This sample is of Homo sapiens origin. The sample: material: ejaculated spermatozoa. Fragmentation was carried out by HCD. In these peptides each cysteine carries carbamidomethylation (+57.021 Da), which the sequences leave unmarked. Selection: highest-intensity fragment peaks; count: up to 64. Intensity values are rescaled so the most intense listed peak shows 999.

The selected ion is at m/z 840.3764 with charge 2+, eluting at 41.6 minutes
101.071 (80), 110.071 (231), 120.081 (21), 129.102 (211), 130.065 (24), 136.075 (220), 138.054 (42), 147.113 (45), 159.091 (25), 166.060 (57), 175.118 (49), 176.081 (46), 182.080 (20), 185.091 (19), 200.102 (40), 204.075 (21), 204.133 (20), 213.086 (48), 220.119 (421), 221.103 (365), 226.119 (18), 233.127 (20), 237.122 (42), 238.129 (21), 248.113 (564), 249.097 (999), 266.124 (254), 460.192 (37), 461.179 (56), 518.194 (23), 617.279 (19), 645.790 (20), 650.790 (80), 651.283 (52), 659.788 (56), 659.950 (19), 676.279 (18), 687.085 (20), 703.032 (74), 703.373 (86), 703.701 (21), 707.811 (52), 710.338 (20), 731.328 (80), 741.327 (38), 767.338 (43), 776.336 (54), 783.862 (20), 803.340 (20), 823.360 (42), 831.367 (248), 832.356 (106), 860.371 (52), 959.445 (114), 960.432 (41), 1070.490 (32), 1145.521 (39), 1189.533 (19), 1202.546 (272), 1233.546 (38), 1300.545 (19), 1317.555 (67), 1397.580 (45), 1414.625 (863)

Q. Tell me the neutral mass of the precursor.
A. From (m/z − 1.00728) × 2 we get 1678.738 Da.

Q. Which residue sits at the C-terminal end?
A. Tyrosine, i.e. Y.

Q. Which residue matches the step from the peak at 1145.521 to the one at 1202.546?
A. Difference 57.025, in line with glycine (G) (residue mass 57.021).

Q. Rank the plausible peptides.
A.
1) QHPDGWVERETYY (99%)

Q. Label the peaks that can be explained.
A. 182.080 = y1 +Y, 731.328 = y5, 860.371 = y6 +E, 959.445 = y7 +V, 1145.521 = y8 +W, 1202.546 = y9 +G, 1317.555 = y10 +D, 1414.625 = y11 +P, 707.811 = y11^2, 776.336 = y12^2 +H, 266.124 = b2 +QH, 1300.545 = y10-17, 650.790 = y10-17^2, 1397.580 = y11-17, 767.338 = y12-18^2, 248.113 = b2-18, 249.097 = b2-17, 460.192 = b4-18, 461.179 = b4-17, 518.194 = b5-17, 803.340 = b7-17, 659.788 = b11-17^2, 741.327 = b12-17^2, 101.071 = a1, 238.129 = a2, 831.367 = parent-18^2, 185.091 = int PD-28, 213.086 = int PD, 110.071 = imm(H), 136.075 = imm(Y), 159.091 = imm(W)

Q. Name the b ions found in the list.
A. b2.

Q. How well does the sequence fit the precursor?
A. Theory gives m/z 840.3761; the error is then +0.4 ppm.

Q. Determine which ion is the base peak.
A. The peak at m/z 249.097 is the ion b2-17, which here means the first 2 residues (QH), charge 1+ after loss of ammonia.